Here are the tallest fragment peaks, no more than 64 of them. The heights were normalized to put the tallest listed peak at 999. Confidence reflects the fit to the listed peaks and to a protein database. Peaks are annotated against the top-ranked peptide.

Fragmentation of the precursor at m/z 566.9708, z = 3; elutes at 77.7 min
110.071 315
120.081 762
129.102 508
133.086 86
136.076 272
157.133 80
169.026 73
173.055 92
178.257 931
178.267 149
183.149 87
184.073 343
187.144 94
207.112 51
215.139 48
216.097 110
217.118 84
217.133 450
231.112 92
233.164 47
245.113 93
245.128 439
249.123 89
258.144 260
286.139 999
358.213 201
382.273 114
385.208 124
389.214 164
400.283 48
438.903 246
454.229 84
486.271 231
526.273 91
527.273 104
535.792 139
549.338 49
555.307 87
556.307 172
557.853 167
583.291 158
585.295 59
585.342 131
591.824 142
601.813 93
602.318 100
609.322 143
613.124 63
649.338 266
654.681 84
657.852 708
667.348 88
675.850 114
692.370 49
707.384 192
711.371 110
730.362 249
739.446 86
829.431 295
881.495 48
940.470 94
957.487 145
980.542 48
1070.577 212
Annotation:
- 389.21: y4
- 526.27: y5 +H
- 583.29: y6 +G
- 730.36: y7 +F
- 829.43: y8 +V
- 957.49: y9 +Q
- 1070.58: y10 +L
- 535.79: y10^2
- 609.32: y11^2 +F
- 657.85: y12^2 +P
- 707.38: y13^2 +V
- 173.06: b2 +DG
- 286.14: b3 +I
- 385.21: b4 +V
- 940.47: y9-NH3
- 527.27: y10-NH3^2
- 649.34: y12-NH3^2
- 675.85: b13-NH3^2
- 258.14: a3
- 217.13: internal PF-CO
- 245.13: internal PF
- 358.21: internal PFL
- 486.27: internal PFLQ
- 585.34: internal PFLQV
- 110.07: imm H
- 120.08: imm F
Assignment: DGIVPFLQVFGHGKAN
Probability correct: 99%
Calculated monoisotopic mass: 1697.8889 Da | Error: +1.0 ppm | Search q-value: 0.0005 | Observed mass: 1697.891 Da

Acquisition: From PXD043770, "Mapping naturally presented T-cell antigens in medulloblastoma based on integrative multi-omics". Biological source: Homo sapiens. The sample: material: brain tumor tissue; clinical group: medulloblastoma; extract: HLA class II immunoprecipitation (Tü39 and L243). The spectra come from peptides that were not subjected to protease digestion. Fragmentation by HCD; spectra measured on Orbitrap Fusion Lumos.